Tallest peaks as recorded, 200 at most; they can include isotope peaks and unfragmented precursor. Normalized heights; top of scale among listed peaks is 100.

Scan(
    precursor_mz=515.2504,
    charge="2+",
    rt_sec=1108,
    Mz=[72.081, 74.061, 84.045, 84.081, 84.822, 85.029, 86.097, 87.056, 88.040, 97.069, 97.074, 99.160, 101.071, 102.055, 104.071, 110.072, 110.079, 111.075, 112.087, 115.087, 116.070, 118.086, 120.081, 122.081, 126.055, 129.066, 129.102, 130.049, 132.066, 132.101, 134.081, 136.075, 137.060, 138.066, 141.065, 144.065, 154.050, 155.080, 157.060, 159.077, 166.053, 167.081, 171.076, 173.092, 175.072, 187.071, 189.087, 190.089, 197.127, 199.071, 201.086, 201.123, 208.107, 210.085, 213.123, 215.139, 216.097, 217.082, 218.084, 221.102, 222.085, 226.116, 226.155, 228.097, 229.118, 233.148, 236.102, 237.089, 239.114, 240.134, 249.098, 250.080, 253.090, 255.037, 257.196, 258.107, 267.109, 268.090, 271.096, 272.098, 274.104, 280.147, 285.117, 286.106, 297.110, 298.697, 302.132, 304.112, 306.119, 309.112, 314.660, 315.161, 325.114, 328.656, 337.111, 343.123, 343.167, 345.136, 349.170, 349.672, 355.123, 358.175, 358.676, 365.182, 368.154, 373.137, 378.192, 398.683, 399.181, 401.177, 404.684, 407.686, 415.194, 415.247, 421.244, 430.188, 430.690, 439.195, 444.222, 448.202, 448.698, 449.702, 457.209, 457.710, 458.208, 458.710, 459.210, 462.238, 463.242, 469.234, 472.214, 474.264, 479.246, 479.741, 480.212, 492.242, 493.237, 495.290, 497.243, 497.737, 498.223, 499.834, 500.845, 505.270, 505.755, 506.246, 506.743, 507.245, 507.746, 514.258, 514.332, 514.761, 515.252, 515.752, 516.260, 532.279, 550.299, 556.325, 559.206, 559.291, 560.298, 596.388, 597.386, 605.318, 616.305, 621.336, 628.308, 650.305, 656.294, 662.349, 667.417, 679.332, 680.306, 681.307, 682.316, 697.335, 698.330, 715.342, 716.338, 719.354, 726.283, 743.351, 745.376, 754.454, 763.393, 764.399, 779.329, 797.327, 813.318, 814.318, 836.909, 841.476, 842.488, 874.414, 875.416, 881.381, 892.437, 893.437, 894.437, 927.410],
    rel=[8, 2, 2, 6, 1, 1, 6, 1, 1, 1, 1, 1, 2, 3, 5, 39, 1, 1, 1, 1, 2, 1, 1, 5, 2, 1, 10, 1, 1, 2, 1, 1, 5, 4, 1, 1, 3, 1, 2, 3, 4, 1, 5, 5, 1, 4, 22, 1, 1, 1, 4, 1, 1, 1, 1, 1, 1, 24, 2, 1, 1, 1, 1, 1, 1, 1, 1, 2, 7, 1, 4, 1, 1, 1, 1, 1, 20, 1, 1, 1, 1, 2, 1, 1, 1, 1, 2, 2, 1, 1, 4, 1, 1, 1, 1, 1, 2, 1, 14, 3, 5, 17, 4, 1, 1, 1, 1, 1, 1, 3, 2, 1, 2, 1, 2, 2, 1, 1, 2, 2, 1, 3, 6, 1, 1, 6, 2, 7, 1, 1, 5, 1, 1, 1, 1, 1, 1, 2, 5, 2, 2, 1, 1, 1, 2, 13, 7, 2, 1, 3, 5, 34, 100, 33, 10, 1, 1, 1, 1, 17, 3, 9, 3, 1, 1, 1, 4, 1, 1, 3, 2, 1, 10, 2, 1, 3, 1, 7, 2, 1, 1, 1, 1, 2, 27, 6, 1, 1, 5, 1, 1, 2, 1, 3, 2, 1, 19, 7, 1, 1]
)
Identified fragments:
parent++ 515.252
H immonium 110.072
parent++ isotope 515.752
y7 763.393
b2 267.109
y8 892.437
parent-H2O++ 506.246
a2 239.114
parent-H2O++ isotope 506.743
y8 isotope 893.437
L/I immonium 86.097
y7 isotope 764.399
b2-H2O 249.098
b8++ 449.702
y6 662.349
E immonium 102.055
y8-H2O 874.414
E-H2O immonium 84.045
T immonium 74.061
y1 132.101
parent-H2O++ 2nd isotope 507.245
y8-H2O isotope 875.416
ETGR internal 444.222
y7-H2O 745.376
b7++ 399.181
parent-H2O++ 3rd isotope 507.746
b3 368.154
y2 233.148
H immonium isotope 111.075
y5 605.318
R-NH3 immonium 112.087
b7-H2O 779.329
y2-H2O 215.139
y8 2nd isotope 894.437
b8-NH3 881.381
Proposed peptide: HETGRESTL
Conf.: confident, 99%
Formula: C41H68N14O17; Mass error: -2.4 ppm; Bond coverage: 6 of 8; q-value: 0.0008; Organism: Homo sapiens; Neutral mass: 1028.486 Da

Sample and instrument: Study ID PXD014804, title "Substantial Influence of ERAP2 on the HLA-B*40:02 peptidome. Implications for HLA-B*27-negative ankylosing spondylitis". The biological source of the sample is Homo sapiens. Experimental condition: strain: HMy2.C1R transfected with HLA-B*40:02; material: B lymphoblastoid cells; extract: HLA class I-bound peptides (W6/32 immunoaffinity, acid elution). The peptides were analyzed without enzymatic digestion. Acquisition details: instrument Q Exactive, fragmentation HCD.